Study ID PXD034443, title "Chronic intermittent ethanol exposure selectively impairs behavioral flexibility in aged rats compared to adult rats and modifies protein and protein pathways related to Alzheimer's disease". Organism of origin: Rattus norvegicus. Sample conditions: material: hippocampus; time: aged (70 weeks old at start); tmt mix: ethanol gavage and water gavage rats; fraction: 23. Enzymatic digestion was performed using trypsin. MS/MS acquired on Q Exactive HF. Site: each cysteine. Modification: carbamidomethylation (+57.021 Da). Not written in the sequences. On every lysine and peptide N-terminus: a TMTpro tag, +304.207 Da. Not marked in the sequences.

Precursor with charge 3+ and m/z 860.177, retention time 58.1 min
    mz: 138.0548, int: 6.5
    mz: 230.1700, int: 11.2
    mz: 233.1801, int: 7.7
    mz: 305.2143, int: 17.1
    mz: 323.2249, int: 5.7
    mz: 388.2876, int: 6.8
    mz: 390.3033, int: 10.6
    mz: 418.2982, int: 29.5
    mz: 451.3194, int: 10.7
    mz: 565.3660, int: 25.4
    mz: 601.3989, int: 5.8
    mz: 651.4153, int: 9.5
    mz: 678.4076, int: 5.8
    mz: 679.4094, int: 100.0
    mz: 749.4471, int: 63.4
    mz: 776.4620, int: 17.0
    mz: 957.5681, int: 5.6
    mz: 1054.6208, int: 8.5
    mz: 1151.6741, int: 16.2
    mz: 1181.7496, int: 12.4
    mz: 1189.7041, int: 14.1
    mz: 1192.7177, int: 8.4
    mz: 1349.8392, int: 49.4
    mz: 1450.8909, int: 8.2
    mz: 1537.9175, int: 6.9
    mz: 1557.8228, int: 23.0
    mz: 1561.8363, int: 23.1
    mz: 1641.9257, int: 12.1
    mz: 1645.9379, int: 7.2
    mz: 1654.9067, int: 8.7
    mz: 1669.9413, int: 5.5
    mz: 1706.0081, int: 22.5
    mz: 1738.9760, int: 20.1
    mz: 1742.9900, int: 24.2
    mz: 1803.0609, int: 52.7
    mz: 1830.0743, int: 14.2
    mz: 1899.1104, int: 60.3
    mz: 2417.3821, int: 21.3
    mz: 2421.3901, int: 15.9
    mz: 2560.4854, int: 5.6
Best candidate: LFNPPPASTPAKPSNK
Match confidence: high
Lower-ranked matches: -
Mods: only the fixed ones | Monoisotopic mass: 2577.5100 Da | Intensity explained: 58% | Backbone bonds with an ion: 11 of 15 | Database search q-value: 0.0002 | Neutral mass: 2577.509 Da
What each peak is: b3 at 679.4094, y4 at 749.4471, y12 at 1803.0609, y7 at 1349.8392, b1 at 418.2982, b2 at 565.3660, y11 at 1706.0081, cleaved tag at 305.2143, b4 at 776.4620, b12 at 1830.0743, y5 at 1181.7496, y1 at 451.3194, a1 at 390.3033, a3 at 651.4153, y8 at 1450.8909, y9 at 1537.9175, PAK internal at 601.3989